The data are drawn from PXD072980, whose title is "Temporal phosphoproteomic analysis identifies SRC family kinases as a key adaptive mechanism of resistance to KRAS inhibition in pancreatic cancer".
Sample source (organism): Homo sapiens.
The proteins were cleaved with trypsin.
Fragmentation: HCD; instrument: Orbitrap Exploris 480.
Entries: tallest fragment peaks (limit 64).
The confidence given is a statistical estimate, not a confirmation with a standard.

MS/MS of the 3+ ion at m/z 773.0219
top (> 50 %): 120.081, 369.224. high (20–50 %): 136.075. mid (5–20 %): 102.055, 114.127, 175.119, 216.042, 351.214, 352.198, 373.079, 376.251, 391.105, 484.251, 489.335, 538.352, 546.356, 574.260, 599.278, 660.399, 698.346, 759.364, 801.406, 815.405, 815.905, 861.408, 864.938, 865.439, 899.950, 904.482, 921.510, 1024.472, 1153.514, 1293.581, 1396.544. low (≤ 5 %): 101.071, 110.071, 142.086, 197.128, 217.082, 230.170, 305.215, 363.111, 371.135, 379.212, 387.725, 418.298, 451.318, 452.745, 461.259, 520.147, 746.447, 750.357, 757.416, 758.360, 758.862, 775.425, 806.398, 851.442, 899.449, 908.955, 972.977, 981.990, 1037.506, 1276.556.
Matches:
#1 (+304.21)-ALGNNFY(+79.97)EYYVDDPPR | confident, 99%
Formula: C97[13C]7H147N22[15N]2O34P
Monoisotopic mass: 2316.0425 Da
Explained intensity: 71%
Bonds covered: 13 of 15
What each peak is:
y3 369.224
imm. F 120.081
imm. Y 136.075
b4 660.399
imm. Y(ph) 216.042
b1 376.251
b2 489.335
y1 175.119
y6 698.346
y7 861.408
b6 921.510
imm. E 102.055
b8 1293.581
y8 1024.472
y9 1153.514
b3 546.356
y4 484.251
y5 599.278
y10 1396.544
y3-H2O 351.214
internal-Y(+79.97)E 373.079
internal-FY(+79.97) 391.105
y3-NH3 352.198
b6-NH3 904.482
b5-NH3 757.416
internal-FY(+79.97)-CO 363.111
cleaved tag 305.215
internal-FY(+79.97)E 520.147
b8-NH3 1276.556